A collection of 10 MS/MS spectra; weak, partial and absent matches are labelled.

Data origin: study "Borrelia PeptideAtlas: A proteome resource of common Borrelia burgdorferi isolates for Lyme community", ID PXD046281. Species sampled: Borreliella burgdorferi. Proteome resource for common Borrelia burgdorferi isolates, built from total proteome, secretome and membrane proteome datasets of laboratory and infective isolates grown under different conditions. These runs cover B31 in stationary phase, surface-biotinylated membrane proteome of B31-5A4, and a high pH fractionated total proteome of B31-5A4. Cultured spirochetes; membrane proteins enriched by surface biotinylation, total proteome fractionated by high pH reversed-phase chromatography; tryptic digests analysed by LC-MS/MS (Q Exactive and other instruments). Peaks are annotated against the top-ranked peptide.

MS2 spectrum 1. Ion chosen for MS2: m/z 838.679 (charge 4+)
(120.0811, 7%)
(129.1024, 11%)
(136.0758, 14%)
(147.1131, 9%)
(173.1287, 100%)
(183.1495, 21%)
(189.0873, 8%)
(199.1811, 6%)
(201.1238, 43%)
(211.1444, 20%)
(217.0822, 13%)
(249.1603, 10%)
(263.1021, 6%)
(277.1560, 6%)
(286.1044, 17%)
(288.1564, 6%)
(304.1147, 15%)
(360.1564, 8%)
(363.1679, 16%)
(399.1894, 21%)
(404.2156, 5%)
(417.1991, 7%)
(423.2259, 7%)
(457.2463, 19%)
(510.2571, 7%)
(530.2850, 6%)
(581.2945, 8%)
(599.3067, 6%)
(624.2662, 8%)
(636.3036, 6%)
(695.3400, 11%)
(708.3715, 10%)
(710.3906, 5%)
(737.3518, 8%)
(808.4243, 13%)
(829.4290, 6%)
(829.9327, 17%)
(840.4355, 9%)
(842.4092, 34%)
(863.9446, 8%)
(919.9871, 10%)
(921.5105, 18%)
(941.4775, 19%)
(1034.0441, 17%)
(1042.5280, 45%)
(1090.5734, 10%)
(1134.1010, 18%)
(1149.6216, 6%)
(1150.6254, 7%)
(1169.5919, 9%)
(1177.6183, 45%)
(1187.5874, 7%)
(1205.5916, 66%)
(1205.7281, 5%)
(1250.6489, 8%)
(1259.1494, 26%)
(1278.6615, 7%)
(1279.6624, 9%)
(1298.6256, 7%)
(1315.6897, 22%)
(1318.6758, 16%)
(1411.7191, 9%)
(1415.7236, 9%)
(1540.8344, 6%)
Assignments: no ion series assigned
Putative peptide: unknown

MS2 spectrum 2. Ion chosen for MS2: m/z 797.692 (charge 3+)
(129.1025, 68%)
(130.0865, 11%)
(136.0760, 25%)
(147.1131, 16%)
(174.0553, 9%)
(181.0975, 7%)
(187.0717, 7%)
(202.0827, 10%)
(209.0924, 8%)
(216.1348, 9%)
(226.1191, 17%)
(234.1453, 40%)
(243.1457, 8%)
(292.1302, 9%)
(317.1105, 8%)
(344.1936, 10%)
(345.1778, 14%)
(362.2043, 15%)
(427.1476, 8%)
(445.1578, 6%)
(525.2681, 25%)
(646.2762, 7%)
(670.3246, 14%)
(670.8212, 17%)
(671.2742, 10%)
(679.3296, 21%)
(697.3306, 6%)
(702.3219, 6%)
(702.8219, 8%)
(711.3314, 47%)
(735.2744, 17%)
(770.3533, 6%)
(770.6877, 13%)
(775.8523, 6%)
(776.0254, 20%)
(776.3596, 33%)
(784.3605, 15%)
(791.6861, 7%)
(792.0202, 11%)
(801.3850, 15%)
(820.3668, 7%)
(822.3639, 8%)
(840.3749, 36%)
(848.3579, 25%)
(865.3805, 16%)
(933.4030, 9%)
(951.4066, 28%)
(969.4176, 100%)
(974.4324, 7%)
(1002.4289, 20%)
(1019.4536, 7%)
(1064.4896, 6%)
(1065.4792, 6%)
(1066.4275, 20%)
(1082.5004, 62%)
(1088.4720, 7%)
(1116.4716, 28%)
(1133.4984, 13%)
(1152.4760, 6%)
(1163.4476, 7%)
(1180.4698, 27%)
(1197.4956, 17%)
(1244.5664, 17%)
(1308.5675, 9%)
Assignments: no ion series assigned
Putative peptide: not identified

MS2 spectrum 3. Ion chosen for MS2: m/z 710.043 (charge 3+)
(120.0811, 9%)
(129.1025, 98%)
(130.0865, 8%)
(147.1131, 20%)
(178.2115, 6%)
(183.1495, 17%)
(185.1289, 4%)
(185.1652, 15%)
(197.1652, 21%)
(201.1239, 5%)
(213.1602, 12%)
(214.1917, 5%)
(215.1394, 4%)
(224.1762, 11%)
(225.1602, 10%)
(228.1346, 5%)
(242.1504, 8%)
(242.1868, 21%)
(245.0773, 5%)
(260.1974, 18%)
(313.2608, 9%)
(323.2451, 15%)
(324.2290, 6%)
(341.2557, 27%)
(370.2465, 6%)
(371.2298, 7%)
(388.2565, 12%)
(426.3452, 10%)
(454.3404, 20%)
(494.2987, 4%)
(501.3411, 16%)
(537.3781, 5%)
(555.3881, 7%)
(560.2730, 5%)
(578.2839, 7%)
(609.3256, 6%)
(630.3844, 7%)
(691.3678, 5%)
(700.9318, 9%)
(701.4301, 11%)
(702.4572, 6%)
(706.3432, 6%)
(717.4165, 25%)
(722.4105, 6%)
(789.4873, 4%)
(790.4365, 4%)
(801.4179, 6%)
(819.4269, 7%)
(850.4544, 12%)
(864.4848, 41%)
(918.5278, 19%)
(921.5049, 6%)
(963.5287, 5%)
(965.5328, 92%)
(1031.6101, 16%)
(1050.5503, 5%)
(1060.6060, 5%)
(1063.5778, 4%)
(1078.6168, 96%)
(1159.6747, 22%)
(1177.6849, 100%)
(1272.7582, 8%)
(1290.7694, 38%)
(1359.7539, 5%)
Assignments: no ion series assigned
Putative peptide: no confident match

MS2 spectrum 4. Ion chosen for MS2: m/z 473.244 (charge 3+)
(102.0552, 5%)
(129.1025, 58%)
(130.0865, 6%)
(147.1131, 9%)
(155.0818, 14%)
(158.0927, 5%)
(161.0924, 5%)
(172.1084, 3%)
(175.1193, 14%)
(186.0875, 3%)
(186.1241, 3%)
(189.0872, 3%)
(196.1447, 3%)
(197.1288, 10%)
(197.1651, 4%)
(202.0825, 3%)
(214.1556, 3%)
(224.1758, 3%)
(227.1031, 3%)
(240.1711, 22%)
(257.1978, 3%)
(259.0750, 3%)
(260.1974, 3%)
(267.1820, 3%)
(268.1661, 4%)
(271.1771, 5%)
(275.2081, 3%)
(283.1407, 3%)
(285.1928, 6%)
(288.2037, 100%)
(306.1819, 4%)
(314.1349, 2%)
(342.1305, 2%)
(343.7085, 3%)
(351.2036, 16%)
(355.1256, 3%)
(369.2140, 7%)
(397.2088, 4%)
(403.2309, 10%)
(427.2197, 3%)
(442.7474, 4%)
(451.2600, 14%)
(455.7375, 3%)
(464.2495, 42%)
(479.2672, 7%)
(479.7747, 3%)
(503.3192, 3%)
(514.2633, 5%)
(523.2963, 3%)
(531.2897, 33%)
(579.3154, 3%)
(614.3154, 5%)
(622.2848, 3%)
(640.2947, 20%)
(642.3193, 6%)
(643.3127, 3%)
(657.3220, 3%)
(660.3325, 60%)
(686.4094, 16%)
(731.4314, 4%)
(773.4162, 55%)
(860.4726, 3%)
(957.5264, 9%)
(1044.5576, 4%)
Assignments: no ion series assigned
Putative peptide: unassigned

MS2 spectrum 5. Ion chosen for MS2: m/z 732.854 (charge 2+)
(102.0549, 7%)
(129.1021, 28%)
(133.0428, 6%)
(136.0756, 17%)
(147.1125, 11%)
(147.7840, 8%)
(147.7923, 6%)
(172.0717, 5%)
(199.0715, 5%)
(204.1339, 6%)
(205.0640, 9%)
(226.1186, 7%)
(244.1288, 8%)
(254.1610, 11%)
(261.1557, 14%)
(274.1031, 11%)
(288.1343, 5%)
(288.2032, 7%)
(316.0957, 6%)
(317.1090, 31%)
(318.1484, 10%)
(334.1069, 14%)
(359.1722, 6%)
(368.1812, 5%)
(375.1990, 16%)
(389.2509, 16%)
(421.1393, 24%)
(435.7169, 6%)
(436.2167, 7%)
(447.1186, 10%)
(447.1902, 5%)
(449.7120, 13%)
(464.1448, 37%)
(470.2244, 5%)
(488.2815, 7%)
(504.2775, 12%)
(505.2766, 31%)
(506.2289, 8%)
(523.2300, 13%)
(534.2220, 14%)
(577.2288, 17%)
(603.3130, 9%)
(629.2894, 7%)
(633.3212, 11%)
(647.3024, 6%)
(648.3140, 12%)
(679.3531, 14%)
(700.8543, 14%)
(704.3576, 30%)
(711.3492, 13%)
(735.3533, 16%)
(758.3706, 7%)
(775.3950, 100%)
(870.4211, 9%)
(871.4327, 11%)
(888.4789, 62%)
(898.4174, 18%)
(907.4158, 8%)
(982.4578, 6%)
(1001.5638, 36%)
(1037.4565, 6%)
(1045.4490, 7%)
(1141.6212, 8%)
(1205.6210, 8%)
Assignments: 102.05 is a1; 129.10 is y1-18; 147.11 is y1; 244.13 is y2-17; 261.16 is y2; 316.10 is int(EGM[Oxidation]-18); 318.15 is int(GM[Oxidation]L); 334.11 is int(EGM[Oxidation]); 389.25 is y3; 447.19 is int(EGM[Oxidation]L); 504.28 is y4; 505.28 is y4 isotope; 603.31 is y11^2; 633.32 is y5; 704.36 is y6; 758.37 is y7-17; 775.40 is y7; 888.48 is y8; 1001.56 is y9; 1141.62 is y11-64; 1205.62 is y11
Putative peptide: [Acetyl]-SEGM[Oxidation]LIAAEDKNK at M+1 (90%)

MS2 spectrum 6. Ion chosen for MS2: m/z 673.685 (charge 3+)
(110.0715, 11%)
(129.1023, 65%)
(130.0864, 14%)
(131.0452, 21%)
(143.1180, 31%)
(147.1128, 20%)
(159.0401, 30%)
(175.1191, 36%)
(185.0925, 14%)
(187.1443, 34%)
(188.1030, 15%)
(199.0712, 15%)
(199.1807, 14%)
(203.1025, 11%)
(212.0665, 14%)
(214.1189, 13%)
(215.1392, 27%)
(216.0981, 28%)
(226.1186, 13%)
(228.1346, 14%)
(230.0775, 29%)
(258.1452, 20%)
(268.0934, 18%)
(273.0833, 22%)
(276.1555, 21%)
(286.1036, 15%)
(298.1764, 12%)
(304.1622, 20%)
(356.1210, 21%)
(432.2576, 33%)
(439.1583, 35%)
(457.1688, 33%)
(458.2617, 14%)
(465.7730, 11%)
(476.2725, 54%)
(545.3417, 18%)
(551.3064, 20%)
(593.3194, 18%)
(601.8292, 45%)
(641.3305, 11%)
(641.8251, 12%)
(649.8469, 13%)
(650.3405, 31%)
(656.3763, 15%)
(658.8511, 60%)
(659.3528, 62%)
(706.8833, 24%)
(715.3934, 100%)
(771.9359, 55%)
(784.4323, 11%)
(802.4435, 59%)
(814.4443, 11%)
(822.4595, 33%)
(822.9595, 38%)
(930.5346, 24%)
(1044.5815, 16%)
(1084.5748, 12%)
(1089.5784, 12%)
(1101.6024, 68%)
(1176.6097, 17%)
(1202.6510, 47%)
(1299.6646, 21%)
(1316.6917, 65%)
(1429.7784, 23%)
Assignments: 175.12 is y1; 185.09 is int(TT-18); 187.14 is int(TI-28); 188.10 is int(NT-28); 203.10 is int(TT); 215.14 is int(TI); 216.10 is int(NT); 228.13 is int(IN); 258.15 is int(KE); 304.16 is y2; 432.26 is y3; 465.77 is y7^2; 545.34 is y4; 551.31 is y9^2; 593.32 is y10-17^2; 601.83 is y10^2; 649.85 is y11-18^2; 650.34 is y11-17^2; 656.38 is y5-17; 658.85 is y11^2; 659.35 is y11^2 isotope; 706.88 is y12-17^2; 715.39 is y12^2; 771.94 is y13^2; 784.43 is y6-18; 802.44 is y6; 822.46 is y14^2; 822.96 is y14^2 isotope; 930.53 is y7; 1044.58 is y8; 1084.57 is y9-17; 1101.60 is y9; 1202.65 is y10; 1299.66 is y11-17; 1316.69 is y11; 1429.78 is y12
Putative peptide: [Acetyl]-DN[Deamidated]TTIINTGNKEQIKER at M+2 (70%); alternatively [Acetyl]-DNTTIINTGNKEQIKER at M+3 (20%)
Deamidation and a 13C precursor both add about 1 Da.

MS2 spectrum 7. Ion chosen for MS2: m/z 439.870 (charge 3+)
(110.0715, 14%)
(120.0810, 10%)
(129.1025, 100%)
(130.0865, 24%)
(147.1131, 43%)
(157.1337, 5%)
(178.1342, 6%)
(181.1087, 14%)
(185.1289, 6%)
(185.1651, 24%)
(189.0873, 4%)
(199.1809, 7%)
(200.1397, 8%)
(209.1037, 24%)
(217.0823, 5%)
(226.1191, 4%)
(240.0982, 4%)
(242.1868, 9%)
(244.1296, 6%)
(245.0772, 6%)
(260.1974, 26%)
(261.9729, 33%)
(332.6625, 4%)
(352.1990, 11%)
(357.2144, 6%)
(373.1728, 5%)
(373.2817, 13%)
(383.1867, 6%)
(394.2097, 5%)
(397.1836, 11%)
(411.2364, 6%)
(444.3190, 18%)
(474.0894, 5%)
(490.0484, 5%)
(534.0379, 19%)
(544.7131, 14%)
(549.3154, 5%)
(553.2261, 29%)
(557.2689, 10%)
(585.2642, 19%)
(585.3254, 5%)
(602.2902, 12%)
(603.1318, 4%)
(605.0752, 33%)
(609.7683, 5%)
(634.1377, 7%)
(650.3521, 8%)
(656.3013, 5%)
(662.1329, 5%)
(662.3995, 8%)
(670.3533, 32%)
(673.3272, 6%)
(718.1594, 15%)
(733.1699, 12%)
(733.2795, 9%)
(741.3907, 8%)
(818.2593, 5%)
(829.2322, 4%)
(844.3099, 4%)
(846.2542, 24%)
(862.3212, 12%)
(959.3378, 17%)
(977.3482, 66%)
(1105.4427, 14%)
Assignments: 120.08 is F immonium; 129.10 is y1-18; 130.09 is y1-17; 147.11 is y1; 226.12 is b2-18; 242.19 is y2-18; 244.13 is b2; 260.20 is y2; 373.28 is y3; 397.18 is y10^3; 444.32 is y4
Putative peptide: KN[Deamidated]DFNS[Phospho]SAILK (45%); alternatively KN[Deamidated]DFNSS[Phospho]AILK (30%); alternatively KNDFN[Deamidated]S[Phospho]SAILK (10%)
Localization is not certain.

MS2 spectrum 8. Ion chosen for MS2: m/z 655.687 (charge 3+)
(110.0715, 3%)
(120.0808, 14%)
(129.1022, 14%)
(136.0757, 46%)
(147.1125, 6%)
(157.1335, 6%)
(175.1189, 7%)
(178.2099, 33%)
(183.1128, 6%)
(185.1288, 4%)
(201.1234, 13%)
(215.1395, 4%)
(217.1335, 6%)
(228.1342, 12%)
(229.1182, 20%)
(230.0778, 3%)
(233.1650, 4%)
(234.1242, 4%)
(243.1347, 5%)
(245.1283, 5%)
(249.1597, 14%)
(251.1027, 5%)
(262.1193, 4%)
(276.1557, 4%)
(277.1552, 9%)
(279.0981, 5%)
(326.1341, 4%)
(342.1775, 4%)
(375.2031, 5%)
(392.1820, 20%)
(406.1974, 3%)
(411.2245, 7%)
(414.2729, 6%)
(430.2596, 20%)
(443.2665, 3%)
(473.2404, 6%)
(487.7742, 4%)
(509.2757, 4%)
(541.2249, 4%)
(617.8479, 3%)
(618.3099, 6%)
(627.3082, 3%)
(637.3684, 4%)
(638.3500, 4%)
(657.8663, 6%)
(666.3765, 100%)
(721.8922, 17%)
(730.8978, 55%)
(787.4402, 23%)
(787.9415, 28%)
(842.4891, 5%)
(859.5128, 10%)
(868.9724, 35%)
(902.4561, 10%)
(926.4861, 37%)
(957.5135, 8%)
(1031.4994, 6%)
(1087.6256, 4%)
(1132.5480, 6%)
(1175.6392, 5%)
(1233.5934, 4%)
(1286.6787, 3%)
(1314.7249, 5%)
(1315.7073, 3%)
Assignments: no ion series assigned
Putative peptide: none found

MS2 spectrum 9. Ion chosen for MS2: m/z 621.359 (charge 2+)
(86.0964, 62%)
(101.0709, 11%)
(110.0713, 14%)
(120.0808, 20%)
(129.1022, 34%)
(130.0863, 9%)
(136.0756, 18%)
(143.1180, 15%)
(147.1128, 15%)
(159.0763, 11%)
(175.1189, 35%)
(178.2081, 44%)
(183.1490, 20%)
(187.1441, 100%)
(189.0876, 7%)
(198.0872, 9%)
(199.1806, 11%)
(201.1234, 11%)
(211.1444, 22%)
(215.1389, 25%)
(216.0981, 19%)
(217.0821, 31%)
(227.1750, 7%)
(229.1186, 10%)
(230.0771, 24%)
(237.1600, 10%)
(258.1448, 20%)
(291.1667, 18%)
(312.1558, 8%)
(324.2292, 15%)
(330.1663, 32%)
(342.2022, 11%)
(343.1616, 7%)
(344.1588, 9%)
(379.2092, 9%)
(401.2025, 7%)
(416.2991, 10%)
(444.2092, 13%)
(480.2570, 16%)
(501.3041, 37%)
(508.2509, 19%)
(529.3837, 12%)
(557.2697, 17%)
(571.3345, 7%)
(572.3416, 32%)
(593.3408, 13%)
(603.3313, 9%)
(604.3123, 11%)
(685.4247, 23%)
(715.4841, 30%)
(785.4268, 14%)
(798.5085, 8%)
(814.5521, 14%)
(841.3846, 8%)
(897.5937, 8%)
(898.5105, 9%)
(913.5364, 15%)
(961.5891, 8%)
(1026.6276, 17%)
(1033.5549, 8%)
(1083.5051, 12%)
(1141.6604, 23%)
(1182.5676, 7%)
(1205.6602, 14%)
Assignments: 86.10 is L/I immonium; 129.10 is y1-18; 130.09 is y1-17; 147.11 is y1; 258.14 is int(ISG); 291.17 is y3; 312.16 is int(TLD-18); 330.17 is int(TLD); 342.20 is int(LDL); 501.30 is y5; 572.34 is y6; 685.42 is y7; 798.51 is y8; 913.54 is y9; 1026.63 is y10
Putative peptide: [Acetyl]-ATLDLIAPISGK at M+1 (99%)

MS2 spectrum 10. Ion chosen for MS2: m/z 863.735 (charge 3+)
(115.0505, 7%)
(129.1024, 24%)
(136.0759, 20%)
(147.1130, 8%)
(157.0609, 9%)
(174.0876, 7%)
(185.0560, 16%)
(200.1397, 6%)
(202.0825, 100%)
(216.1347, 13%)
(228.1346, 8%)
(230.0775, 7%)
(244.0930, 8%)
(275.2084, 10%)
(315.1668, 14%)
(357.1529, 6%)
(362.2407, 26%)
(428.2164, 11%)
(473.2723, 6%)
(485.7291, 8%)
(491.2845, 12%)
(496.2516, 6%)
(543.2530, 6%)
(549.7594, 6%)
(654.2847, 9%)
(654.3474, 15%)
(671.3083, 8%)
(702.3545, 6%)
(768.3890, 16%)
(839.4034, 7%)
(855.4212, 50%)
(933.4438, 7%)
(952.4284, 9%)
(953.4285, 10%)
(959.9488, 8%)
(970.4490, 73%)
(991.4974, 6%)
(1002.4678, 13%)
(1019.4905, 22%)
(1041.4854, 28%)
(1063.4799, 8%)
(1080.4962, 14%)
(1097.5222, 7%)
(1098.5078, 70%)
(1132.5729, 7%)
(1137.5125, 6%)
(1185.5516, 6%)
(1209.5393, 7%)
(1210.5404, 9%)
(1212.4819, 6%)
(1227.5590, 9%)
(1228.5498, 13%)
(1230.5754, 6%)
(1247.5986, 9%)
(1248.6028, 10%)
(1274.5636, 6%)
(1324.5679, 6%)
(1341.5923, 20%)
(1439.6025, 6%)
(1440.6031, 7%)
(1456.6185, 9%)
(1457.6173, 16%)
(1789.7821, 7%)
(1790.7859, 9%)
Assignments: 129.10 is y1-18; 136.08 is Y immonium; 147.11 is y1; 174.09 is a2; 185.06 is b2-17; 200.14 is int(NL-28); 202.08 is b2; 216.13 is int(SK); 228.13 is int(NL); 230.08 is int(DN); 244.09 is int(NE); 275.21 is y2; 315.17 is b3; 357.15 is int(NNQ); 362.24 is y3; 428.22 is y7^2; 473.27 is y4-18; 485.73 is y8^2; 491.28 is y4; 543.25 is b5; 549.76 is y10^2; 654.28 is b6-17; 654.35 is y5; 671.31 is b6; 768.39 is y6; 839.40 is b8-17; 855.42 is y7; 953.43 is y8-17; 970.45 is y8; 991.50 is a9; 1002.47 is b9-17; 1019.49 is b9; 1041.49 is y9; 1080.50 is y19^2; 1098.51 is y10; 1132.57 is b10; 1137.51 is y20^2; 1185.55 is y21-17^2; 1209.54 is y11-18; 1210.54 is y11-18 isotope; 1227.56 is y11; 1228.55 is y11 isotope; 1230.58 is b11-17; 1247.60 is b11; 1248.60 is b11 isotope; 1324.57 is y12-17; 1341.59 is y12; 1439.60 is y13-17; 1440.60 is y13-17 isotope; 1456.62 is y13; 1457.62 is y13 isotope; 1789.78 is y16; 1790.79 is y16 isotope
Putative peptide: SNLNNQKGYLDNEGAN[Deamidated]SNYESKK at M+1 (99%)